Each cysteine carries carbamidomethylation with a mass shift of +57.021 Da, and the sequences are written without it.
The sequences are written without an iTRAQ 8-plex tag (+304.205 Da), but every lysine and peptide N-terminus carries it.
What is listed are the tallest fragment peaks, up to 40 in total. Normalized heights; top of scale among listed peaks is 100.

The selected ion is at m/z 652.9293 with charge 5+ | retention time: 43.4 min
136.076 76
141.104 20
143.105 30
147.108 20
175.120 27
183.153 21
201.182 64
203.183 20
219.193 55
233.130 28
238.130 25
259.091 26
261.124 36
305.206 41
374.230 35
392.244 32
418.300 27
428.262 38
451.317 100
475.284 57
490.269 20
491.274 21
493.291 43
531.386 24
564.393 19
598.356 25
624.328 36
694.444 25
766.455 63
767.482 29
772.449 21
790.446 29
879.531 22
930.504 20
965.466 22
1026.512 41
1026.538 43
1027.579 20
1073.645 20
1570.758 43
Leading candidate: STPLSPYTMYEDLKPPASPSPAFR (very likely, 90%)
Monoisotopic mass: 3259.7049 Da
Precursor error: -29.0 ppm
Intensity explained: 26%
Source protein: NAD(P)-binding domain-containing protein (Ahy_B03g068152, A0A445A8S7)
Position in protein: 550-573
Taxon: Arachis hypogaea
Neutral mass: 3259.610 Da
Residues whose order the peaks leave open: P3-S5, P6-K14, P15-S20, P21-F23
Assignments: [(175.12, "y_1"), (490.27, "y_4"), (1026.54, "y_10"), (392.24, "b_1"), (493.29, "b_2"), (790.45, "b_5"), (475.28, "b_2-18"), (772.45, "b_5-18"), (136.08, "imm Y")]

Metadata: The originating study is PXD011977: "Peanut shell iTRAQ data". organism=Arachis hypogaea. The sample: run type: fraction series; material: shell; extract: high-pH reversed-phase peptide fraction; itraq channels: mixed treatment conditions. Digestion: trypsin. Spectra were acquired on TripleTOF 5600.